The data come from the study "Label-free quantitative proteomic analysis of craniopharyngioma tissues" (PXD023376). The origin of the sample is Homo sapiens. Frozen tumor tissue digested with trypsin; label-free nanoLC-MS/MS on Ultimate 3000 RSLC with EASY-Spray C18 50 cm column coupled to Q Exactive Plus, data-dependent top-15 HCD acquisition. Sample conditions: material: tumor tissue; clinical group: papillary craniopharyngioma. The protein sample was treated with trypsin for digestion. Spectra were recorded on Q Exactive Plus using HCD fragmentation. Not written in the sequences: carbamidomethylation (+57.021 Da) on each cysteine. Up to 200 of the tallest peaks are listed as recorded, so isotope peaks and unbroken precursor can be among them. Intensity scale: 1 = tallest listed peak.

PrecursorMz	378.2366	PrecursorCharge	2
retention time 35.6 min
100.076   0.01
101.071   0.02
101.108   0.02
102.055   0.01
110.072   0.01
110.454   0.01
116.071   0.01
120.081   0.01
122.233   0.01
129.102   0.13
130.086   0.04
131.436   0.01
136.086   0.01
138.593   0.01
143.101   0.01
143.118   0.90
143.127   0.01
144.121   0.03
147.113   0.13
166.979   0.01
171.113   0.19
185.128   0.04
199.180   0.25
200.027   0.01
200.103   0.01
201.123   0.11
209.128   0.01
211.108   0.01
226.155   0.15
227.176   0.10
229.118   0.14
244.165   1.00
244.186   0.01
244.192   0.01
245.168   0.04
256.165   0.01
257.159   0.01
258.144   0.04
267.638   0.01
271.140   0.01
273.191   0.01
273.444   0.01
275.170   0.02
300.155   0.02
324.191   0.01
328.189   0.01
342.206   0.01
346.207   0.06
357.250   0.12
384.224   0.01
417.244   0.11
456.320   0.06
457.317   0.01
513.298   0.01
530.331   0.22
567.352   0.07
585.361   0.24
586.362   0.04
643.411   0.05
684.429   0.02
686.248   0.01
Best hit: AVEVLPK (confidence 0.99)
Mods: none | Mass error: -0.3 ppm | Explained intensity: 74% | Cleavages seen: 6 of 6 | Organism: Homo sapiens | Precursor neutral mass: 754.459 Da | Residues whose order the peaks leave open: none
What each peak is:
244.165: y2
143.118: a2
585.361: y5
171.113: b2
226.155: y2-H2O
229.118: int. VE
147.113: y1
129.102: y1-H2O
357.250: y3
201.123: int. VE-CO
567.352: y5-H2O
456.320: y4
586.362: y5 M+1
245.168: y2 M+1
130.086: y1-NH3
144.121: a2 M+1
684.429: y6
300.155: b3
101.108: immonium K
328.189: int. VEV
102.055: immonium E
211.108: int. VE-H2O